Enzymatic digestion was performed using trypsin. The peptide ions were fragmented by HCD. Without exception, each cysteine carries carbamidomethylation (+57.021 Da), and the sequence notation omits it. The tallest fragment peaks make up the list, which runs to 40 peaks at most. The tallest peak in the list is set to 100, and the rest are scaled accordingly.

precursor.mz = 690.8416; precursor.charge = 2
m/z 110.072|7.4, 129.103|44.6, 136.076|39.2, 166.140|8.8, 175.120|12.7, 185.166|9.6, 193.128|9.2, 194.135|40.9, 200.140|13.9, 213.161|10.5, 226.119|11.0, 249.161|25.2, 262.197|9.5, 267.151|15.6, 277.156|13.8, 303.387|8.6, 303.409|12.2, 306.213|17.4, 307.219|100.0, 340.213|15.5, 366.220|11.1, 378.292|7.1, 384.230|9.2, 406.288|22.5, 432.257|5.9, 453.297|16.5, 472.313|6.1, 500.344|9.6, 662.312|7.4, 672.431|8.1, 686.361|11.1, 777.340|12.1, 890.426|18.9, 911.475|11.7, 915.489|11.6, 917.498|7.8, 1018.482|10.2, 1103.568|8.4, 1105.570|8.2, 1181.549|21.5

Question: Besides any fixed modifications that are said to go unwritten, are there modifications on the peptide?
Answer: No modification to report.

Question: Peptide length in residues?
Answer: Number of residues: 12.

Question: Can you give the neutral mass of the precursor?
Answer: That works out to 1379.669 Da: (m/z − 1.00728) × 2.

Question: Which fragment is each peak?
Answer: 175.120 y1, 432.257 y4, 662.312 y6, 777.340 y7, 890.426 y8, 1018.482 y9, 1181.549 y10, 200.140 b2, 136.076 imm(Y)

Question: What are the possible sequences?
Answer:
1) AKYQLDDDASVR (secure, 98%)